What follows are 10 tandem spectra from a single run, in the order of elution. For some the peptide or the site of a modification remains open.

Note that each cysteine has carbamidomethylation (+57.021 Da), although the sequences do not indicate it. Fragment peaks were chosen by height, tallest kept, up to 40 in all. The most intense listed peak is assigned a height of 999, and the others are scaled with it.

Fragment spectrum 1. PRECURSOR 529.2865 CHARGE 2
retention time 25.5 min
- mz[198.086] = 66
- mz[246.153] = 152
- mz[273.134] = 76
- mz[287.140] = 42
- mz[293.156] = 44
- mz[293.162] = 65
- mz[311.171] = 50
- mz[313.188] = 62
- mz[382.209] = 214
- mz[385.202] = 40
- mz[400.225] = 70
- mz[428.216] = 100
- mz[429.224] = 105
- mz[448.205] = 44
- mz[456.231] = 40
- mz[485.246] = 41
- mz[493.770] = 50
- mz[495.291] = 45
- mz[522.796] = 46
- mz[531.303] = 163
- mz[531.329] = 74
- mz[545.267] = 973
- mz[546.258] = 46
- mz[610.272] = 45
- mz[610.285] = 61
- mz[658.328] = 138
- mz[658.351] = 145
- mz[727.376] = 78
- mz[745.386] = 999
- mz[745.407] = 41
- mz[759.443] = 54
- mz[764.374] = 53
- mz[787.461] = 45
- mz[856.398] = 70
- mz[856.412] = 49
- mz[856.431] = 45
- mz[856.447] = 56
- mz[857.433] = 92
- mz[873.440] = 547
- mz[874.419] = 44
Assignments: y2 at 246.15, y5++ at 273.13, b3 at 313.19, b4-H2O at 382.21, b4 at 400.23, y8-H2O++ at 428.22, y9-NH3++ at 485.25, y9++ at 493.77, b5-H2O at 495.29, y5 at 545.27, y6 at 658.35, y7-H2O at 727.38, y7 at 745.39, y8-NH3 at 856.41, y8 at 873.44
Proposed sequence: AIQSLPSDAR, confident, 99%
From protein: PCI domain-containing protein (NEF87_003698, A0ABY6HV68)

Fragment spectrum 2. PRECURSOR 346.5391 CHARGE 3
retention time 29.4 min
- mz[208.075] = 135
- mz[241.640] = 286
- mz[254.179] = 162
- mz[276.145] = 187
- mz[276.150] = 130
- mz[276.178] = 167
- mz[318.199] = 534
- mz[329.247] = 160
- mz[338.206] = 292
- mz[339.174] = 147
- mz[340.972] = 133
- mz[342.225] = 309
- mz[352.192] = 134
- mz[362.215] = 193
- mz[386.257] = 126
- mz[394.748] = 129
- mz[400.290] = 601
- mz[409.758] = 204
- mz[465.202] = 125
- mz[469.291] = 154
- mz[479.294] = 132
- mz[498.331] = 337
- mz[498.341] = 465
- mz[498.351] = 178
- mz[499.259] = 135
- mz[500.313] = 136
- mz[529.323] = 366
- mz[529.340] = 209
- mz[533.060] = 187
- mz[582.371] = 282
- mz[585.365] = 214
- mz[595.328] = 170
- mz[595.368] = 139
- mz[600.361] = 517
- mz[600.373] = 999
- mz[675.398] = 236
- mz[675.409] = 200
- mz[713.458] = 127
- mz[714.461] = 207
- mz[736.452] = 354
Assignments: y5++ at 318.20, y4 at 498.34, y6 at 736.45
Proposed sequence: TTVTHLIPR, probable, 90%
From protein: Vitamin B12 import ATP-binding protein BtuD (NEF87_003970, A0ABY6HW00)

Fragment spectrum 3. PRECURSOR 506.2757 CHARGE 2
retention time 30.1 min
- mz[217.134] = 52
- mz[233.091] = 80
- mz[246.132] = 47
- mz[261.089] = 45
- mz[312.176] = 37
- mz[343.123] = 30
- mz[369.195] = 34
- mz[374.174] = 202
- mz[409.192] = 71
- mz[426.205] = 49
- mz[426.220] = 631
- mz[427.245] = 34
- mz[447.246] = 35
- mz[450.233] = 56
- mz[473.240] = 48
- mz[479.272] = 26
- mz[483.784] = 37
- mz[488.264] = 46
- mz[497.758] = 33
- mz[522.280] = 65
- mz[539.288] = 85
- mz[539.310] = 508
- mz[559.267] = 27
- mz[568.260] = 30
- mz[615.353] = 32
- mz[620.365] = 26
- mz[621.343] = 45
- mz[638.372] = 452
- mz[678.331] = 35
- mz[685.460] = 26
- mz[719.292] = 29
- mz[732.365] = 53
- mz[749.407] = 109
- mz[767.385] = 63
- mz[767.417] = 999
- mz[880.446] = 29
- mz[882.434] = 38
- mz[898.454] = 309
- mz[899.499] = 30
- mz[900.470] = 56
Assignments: a2 at 217.13, int. ME at 261.09, y2 at 312.18, y3 at 369.20, b3 at 374.17, y4-NH3 at 409.19, y4 at 426.22, b4 at 473.24, prec-NH3++ at 497.76, y5-NH3 at 522.28, y5 at 539.31, y6-NH3 at 621.34, y6 at 638.37, y7-H2O at 749.41, y7 at 767.42, y8-H2O at 880.45, y8 at 898.45
Proposed sequence: LMEVLGGHR, confident, 99%
From protein: Crotonobetainyl-CoA reductase (NEF87_001191, A0ABY6HN16)

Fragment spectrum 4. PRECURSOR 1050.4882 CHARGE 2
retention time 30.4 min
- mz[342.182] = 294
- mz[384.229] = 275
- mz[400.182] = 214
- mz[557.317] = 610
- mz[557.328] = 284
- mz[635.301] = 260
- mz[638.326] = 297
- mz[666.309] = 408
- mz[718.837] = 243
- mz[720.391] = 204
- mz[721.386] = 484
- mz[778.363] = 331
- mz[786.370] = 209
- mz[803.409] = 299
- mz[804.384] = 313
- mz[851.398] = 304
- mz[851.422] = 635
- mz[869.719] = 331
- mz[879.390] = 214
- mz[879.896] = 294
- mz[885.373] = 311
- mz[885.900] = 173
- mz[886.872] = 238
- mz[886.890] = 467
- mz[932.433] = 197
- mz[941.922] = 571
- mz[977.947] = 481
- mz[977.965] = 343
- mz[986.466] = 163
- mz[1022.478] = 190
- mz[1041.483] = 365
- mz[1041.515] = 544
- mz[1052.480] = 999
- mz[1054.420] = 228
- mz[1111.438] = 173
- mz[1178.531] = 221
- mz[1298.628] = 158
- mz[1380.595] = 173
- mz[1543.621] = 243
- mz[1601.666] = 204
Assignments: y5 at 557.33, a7 at 638.33, b7 at 666.31, y6 at 720.39, y13++ at 786.37, y7 at 851.42, y15++ at 879.39, y15++ iso1 at 879.90, b16++ at 885.37, b9 at 932.43, b17++ at 941.92, prec-H2O++ at 1041.48, b13 at 1380.60, b14 at 1543.62
Proposed sequence: ASIAGEHHETSEMYPEIAK, confident, 99%
From protein: Ferritin-like diiron domain-containing protein (NEF87_002171, A0ABY6HTK6)

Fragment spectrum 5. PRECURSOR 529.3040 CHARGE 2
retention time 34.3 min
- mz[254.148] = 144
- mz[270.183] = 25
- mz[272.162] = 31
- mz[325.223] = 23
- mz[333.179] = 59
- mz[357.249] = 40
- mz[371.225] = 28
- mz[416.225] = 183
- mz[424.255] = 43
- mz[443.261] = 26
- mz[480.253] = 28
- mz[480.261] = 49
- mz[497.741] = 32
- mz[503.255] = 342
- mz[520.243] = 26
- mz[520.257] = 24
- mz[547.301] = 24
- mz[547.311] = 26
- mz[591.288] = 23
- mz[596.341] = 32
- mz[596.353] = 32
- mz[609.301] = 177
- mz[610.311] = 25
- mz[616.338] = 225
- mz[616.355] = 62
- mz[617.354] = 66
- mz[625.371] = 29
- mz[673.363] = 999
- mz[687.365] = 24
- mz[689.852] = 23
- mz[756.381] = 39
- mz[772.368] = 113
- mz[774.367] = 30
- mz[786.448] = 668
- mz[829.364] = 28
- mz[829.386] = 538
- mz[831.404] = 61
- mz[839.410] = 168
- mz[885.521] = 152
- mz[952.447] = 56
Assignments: b3-H2O at 254.15, int. VLG at 270.18, b3 at 272.16, y4 at 416.23, b5-H2O at 424.26, y9++ at 443.26, y5 at 503.26, y6 at 616.34, y7 at 673.36, y8 at 786.45, y9 at 885.52
Proposed sequence: ATVLGISPGSR, confident, 99%
From protein: 3-isopropylmalate dehydratase large subunit (NEF87_000074, A0ABY6HMI2)

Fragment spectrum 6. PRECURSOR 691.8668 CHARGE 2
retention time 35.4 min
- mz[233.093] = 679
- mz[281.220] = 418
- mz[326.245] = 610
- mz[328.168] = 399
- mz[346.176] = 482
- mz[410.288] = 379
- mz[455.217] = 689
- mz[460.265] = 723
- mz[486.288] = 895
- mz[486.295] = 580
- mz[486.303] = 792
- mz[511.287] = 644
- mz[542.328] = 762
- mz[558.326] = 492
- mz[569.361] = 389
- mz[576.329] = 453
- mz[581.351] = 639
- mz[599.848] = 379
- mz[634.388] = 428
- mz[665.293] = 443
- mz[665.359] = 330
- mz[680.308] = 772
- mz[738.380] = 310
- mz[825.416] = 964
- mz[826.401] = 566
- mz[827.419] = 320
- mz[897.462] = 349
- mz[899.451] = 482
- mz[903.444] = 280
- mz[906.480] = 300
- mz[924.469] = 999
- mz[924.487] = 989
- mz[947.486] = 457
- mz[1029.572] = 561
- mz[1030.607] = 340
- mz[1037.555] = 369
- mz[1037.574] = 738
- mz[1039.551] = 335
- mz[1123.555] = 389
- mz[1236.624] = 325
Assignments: b2 at 233.09, int. IIV at 326.25, b3-H2O at 328.17, b3 at 346.18, int. DPEL at 455.22, y4 at 486.30, b5 at 558.33, y6 at 738.38, y7 at 825.42, b8 at 897.46, y8-H2O at 906.48, y8 at 924.49, y9 at 1037.56, b10 at 1123.56, b11 at 1236.62
Proposed sequence: TMIIVSHDPELK, confident, 99%

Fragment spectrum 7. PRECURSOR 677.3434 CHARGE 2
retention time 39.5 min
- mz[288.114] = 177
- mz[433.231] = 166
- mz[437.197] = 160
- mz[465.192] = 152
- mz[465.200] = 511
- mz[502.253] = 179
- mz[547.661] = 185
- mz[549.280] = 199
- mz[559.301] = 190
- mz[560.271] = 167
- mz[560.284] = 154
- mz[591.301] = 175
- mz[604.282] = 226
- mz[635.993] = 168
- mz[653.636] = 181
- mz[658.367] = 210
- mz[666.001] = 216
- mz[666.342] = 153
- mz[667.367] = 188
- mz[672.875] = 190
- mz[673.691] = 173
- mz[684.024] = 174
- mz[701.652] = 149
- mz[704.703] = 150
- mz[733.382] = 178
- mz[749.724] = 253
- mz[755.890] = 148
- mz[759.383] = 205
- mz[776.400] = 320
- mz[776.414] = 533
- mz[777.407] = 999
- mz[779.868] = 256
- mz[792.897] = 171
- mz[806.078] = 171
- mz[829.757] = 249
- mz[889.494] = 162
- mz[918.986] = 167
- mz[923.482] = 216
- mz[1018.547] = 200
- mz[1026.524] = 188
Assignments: b4 at 465.20, y5 at 549.28, y10-CH4SO++ at 559.30, b5-H2O at 560.27, y10++ at 591.30, y7-NH3 at 759.38, y7 at 776.41, y8 at 889.49, y9 at 1018.55
Proposed sequence: ATYEIVQLM(ox)GGR, probable, 90%
From protein: Crotonobetainyl-CoA reductase (NEF87_001191, A0ABY6HN16)

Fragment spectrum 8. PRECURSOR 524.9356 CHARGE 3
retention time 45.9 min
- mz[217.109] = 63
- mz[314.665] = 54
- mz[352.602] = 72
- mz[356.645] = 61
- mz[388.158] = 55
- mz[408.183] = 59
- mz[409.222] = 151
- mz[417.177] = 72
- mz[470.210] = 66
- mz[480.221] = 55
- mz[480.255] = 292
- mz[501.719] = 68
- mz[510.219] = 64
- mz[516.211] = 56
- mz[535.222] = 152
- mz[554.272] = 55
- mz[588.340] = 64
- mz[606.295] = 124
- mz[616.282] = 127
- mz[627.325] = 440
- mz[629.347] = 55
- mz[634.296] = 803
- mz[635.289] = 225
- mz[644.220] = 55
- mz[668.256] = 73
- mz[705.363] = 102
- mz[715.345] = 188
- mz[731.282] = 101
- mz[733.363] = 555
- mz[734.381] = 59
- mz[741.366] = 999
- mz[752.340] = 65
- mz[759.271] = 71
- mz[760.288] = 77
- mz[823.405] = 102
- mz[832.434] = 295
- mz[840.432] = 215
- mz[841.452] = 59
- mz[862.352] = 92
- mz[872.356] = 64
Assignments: b2-H2O at 217.11, y3 at 409.22, y4 at 480.26, b5 at 535.22, b6-H2O at 616.28, y5 at 627.33, b6 at 634.30, b7-H2O at 715.35, b7 at 733.36, y6 at 741.37, y7-NH3 at 823.41, b8 at 832.43, y7 at 840.43
Proposed sequence: HPNADVVVNFASFR, confident, 99%
From protein: ATP citrate synthase (NEF87_000072, A0ABY6HJT3)

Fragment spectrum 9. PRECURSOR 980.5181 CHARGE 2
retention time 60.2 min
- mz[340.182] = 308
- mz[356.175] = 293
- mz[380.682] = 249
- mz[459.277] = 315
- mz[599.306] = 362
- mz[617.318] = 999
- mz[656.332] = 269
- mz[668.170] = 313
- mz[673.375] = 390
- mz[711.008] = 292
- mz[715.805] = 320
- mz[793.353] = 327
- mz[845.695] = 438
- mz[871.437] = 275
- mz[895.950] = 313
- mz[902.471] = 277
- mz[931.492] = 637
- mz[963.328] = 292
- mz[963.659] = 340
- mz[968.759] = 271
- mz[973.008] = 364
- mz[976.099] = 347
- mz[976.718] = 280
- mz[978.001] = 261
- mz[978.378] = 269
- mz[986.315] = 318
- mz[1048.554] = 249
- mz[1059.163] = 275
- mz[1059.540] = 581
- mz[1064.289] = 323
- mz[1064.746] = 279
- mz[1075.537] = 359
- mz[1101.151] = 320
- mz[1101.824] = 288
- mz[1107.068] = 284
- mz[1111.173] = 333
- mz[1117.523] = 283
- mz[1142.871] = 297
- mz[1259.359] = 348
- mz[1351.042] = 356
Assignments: b7-NH3 at 656.33, b7 at 673.38, y9 at 1059.54
Proposed sequence: LGIFGGQDLEETIQNGIR, possible, 60%

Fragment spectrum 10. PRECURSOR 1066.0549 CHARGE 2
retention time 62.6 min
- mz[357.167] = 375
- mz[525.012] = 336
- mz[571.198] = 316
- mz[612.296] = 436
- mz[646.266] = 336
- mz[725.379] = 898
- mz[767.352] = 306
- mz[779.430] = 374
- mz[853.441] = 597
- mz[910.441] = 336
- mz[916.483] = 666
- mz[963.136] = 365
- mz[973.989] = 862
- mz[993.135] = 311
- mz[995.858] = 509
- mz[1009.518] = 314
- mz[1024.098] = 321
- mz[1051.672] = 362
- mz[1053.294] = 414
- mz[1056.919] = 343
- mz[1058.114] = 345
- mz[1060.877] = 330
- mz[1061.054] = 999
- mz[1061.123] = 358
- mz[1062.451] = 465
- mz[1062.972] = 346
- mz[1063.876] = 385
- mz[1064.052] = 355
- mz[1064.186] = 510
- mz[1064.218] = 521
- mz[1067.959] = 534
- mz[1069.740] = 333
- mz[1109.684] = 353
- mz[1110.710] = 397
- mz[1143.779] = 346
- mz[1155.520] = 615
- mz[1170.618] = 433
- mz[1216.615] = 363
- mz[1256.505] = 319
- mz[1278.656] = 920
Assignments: b6 at 612.30, b7 at 725.38, b8 at 853.44, y16++ at 916.48, y17++ at 973.99, y18++ at 1009.52, b11 at 1170.62, y11 at 1278.66
Proposed sequence: IADPSQIQGFLDQEESILK, probable, 90%
From protein: Thermosome subunit alpha (NEF87_004053, A0ABY6HW68)

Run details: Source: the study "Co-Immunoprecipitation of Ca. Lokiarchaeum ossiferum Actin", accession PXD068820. The sample material stems from Candidatus Lokiarchaeum ossiferum. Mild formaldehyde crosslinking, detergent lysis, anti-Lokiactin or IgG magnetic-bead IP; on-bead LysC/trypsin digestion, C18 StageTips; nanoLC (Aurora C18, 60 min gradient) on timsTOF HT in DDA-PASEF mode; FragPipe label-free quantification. Conditions of this sample: material: formaldehyde-crosslinked cell lysate; treatment: anti-Lokiactin antibody pull-down; extract: immunoprecipitation, on-bead digest. Proteins were proteolysed with trypsin. MS/MS acquired on timsTOF HT.